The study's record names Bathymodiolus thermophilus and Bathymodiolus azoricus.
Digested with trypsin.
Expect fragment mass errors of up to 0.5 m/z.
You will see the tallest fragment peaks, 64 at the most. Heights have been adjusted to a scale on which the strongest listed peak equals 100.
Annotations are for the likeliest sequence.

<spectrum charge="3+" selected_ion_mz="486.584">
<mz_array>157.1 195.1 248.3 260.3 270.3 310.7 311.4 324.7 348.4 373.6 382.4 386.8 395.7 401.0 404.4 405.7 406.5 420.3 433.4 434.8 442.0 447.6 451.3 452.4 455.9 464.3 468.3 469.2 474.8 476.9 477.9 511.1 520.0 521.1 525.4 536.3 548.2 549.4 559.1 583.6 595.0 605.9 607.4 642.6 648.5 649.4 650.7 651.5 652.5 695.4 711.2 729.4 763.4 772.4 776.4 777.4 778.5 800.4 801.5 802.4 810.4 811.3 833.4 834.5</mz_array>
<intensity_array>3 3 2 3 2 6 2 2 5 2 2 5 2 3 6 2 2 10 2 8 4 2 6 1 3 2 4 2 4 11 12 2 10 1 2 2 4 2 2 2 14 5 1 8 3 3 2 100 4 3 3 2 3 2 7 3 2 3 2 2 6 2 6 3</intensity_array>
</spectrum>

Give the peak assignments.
{"y2": 248.3, "y4": 420.3, "y6": 695.4, "y7": 810.4, "y11++": 595.0, "y12++": 651.5, "b2": 157.1, "b7": 648.5, "b7++": 324.7, "b8": 763.4, "b10++": 520.0, "b12++": 605.9, "y12-H2O++": 642.6, "y7 iso1": 811.3}

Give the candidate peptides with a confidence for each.
* GVIAHAVDFQGDTK	99%

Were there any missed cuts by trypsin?
No missed sites.